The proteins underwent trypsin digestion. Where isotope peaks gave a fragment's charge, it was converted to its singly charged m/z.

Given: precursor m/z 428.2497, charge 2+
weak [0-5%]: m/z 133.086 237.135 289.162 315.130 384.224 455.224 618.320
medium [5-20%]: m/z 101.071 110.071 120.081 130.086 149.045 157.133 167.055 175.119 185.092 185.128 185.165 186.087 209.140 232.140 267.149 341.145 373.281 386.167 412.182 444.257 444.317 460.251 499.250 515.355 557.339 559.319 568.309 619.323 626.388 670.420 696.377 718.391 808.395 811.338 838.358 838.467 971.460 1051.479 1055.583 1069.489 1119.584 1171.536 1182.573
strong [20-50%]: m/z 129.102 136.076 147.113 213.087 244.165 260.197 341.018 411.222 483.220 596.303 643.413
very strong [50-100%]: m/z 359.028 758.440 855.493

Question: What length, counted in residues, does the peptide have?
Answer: 8 residues long.

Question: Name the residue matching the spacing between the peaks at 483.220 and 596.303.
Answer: Peak-to-peak difference 113.083; matches leucine or isoleucine (L/I), residue mass 113.084.

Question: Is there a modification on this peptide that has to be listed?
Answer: No.

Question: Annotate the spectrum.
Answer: 147.113 = y1 +K | 260.197 = y2 +L | 373.281 = y3 +I | 444.317 = y4 +A | 515.355 = y5 +A | 643.413 = y6 +Q | 758.440 = y7 +D | 213.087 = b2 +PD | 341.145 = b3 +Q | 412.182 = b4 +A | 483.220 = b5 +A | 596.303 = b6 +I | 129.102 = y1-H2O | 130.086 = y1-NH3 | 626.388 = y6-NH3 | 185.092 = a2 | 455.224 = a5 | 568.309 = a6 | 855.493 = precursor | 315.130 = int(DQA) | 384.224 = int(QAAI) | 386.167 = int(DQAA) | 101.071 = imm. Q

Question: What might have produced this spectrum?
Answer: PDQAAILK
Estimated confidence: 0.99

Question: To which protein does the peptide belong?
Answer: Chlorophyll a-b binding protein, chloroplastic (LOC104230300, A0A1U7WVM1, Nicotiana sylvestris), residues 220 to 227; it is shared, with other genes numbering 1.

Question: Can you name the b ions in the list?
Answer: b2, b3, b4, b5 and b6.

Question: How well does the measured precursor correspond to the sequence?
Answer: theoretical_mz=428.2504; error=-1.5 ppm.